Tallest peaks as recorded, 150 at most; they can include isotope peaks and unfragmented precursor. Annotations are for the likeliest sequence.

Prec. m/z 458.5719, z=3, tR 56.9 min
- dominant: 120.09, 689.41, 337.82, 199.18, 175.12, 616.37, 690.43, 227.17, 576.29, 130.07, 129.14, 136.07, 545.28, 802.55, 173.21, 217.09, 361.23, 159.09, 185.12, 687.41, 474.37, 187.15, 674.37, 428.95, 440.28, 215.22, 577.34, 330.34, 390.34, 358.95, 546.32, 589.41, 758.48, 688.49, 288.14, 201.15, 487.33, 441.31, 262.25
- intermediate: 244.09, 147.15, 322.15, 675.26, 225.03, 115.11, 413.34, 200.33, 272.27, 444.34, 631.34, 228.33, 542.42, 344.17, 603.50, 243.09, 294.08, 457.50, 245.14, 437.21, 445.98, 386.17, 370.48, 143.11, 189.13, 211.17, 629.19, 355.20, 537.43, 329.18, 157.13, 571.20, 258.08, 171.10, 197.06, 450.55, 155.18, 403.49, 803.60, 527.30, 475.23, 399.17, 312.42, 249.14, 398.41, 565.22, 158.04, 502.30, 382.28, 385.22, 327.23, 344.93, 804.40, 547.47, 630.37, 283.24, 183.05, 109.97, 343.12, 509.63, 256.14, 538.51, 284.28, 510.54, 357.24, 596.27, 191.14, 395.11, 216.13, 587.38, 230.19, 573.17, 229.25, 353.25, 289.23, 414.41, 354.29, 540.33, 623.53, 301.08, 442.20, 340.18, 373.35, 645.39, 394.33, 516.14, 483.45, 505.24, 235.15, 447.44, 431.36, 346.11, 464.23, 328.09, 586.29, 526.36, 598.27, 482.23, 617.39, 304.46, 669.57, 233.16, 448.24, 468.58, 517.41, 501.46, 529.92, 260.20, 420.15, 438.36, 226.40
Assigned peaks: 157.13 = y1-H2O, 175.12 = y1, 189.13 = a2, 217.09 = b2, 262.25 = y2, 361.23 = y3, 474.37 = y4, 545.28 = y5 or b6, 616.37 = y6, 617.39 = y6 isotope, 687.41 = y7, 758.48 = y8
Proposed peptide: SEEGAAAAAAALVSR (confident, 99%)
Modifications: none
Chemical formula: C56H96N18O22
Calculated monoisotopic mass: 1372.6947 Da
Share of listed intensity explained: 12%
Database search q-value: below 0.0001
Protein match: U2 small nuclear ribonucleoprotein family protein, putative (TGME49_205010, S8F8W2)
Position in protein: 225-239

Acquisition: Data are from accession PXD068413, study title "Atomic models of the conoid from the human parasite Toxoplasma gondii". The sample derives from Toxoplasma gondii. Protease: trypsin. Acquisition was done on Orbitrap Eclipse. Fragment masses are of low resolution, good to about 0.5 m/z.